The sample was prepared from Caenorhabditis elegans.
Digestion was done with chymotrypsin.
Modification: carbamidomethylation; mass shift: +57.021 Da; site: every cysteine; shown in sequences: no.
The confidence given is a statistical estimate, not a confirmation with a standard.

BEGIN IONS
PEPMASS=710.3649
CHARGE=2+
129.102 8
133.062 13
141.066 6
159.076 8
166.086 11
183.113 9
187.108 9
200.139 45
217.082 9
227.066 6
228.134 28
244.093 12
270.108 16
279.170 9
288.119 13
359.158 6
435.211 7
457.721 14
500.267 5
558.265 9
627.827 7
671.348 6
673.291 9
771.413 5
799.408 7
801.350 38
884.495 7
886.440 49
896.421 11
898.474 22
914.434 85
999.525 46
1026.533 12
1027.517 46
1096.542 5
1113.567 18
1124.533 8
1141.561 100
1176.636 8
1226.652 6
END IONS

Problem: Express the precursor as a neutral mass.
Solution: Subtract 1.00728 from the m/z and multiply the result by 2: 1418.715 Da.

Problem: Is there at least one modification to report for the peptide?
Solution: No.

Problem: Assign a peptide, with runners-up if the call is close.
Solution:
1) DQGTRDQLINIF 99%

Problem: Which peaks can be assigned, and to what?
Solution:
m/z 141.066: GT-H2O internal
m/z 159.076: GT internal
m/z 166.086: y1
m/z 200.139: IN-CO internal
m/z 227.066: b2-NH3
m/z 228.134: IN internal
m/z 244.093: b2
m/z 279.170: y2
m/z 457.721: b8^2+
m/z 558.265: b5
m/z 627.827: b11^2+
m/z 673.291: b6
m/z 801.350: b7
m/z 886.440: a8
m/z 896.421: b8-H2O
m/z 914.434: b8
m/z 999.525: a9
m/z 1027.517: b9
m/z 1113.567: a10
m/z 1124.533: b10-NH3
m/z 1141.561: b10
m/z 1176.636: y10

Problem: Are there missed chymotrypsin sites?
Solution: Total missed: 1 (after L8).

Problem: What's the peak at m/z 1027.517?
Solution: Ion b9 is the peak at m/z 1027.517: the first 9 residues (DQGTRDQLI), charge 1+.